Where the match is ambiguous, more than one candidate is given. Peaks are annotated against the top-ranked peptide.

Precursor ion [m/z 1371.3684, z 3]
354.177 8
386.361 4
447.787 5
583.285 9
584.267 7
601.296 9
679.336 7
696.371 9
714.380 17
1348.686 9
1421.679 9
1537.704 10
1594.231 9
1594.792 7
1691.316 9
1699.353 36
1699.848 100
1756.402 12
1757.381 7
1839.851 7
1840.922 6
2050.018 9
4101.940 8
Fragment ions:
679.336,y11^2
1840.922,y16
1594.792,y28^2
1699.848,y30^2 +PI
1756.402,y31^2 +I
601.296,b6
714.380,b7 +I
1691.316,y30-17^2
354.177,b4-18
583.285,b6-18
584.267,b6-17
696.371,b7-18
Plausible peptides:
1. NGSITQIPILTMPNDDITHPIPDLTGYITEGQ(deam)IYVDR | 0.25
2. NGSITQIPILTMPN(deam)DDITHPIPDLTGYITEGQIYVDR | 0.15
3. something unlisted | 0.60
Positional isomers that this scan does not fully resolve.
Neutral mass: 4111.083 Da

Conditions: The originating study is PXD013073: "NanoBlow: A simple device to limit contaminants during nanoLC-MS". Sample species: Mus musculus. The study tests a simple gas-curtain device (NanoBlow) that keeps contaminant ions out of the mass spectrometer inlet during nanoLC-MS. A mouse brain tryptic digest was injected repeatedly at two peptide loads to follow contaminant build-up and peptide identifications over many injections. Experimental condition: material: brain tryptic digest; dose: 100 ng peptide injected. The protease here was trypsin. Peptides were fragmented with HCD and the spectra were recorded on Q Exactive.